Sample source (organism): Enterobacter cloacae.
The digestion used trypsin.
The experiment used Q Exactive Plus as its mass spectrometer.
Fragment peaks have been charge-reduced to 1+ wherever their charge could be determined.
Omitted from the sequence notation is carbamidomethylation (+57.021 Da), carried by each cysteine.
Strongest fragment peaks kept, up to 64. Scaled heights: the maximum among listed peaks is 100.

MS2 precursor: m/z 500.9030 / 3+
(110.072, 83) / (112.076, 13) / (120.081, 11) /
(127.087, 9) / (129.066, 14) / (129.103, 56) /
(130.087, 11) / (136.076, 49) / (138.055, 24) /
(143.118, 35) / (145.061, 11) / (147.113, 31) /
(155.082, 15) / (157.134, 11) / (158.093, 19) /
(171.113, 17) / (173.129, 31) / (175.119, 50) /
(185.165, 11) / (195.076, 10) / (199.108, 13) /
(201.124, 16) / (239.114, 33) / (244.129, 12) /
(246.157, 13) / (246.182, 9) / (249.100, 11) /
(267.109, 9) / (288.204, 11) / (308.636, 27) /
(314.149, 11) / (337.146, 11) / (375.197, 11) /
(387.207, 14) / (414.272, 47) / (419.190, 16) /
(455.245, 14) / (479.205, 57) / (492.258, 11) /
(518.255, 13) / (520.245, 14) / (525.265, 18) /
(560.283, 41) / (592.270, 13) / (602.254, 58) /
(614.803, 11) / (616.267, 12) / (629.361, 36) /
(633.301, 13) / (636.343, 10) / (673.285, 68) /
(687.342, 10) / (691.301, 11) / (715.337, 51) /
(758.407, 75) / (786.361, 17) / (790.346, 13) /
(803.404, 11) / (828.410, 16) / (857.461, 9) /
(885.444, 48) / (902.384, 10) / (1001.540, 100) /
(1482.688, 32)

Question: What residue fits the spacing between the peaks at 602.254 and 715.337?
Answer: Gap 113.083: leucine or isoleucine (L/I), residue mass 113.084.

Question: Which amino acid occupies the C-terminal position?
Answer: It is arginine (R).

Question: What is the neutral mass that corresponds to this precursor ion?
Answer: (m/z − 1.00728) × 3 = 1499.687 Da.

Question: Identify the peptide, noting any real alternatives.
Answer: DRENSLLGHSGCR
Conf.: very high

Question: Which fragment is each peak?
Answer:
- imm. H, 110.072
- y1-NH3, 158.093
- y1, 175.119
- y5^2+, 308.636
- y6^2+, 337.146
- y4, 479.205
- b5, 602.254
- y5, 616.267
- y6, 673.285
- a6, 687.342
- b6, 715.337
- y7, 786.361
- b8, 885.444